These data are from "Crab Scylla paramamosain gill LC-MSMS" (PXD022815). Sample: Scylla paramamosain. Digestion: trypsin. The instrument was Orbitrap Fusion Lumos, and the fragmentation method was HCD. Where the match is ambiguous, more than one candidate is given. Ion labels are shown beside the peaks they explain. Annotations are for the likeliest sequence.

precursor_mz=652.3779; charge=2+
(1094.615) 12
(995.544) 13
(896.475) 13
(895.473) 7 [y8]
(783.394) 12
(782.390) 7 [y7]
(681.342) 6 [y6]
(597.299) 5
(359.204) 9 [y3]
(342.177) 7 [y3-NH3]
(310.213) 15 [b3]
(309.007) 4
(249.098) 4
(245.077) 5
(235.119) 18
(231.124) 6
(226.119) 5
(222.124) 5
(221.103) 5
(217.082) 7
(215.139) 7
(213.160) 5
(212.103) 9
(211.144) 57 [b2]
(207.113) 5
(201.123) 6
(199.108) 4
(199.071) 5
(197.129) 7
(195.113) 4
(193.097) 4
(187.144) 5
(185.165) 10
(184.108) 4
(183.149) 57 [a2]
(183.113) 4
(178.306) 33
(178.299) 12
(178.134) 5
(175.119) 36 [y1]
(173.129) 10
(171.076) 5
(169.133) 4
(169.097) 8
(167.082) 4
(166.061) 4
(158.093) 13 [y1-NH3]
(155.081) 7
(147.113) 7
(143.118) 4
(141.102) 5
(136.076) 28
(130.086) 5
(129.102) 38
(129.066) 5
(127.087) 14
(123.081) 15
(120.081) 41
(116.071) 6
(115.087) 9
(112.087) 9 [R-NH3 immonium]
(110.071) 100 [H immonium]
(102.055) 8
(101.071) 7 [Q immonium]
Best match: PLVVLTGQHPSR - 99%
PTMs: none | Cleavage: one end was not made by the enzyme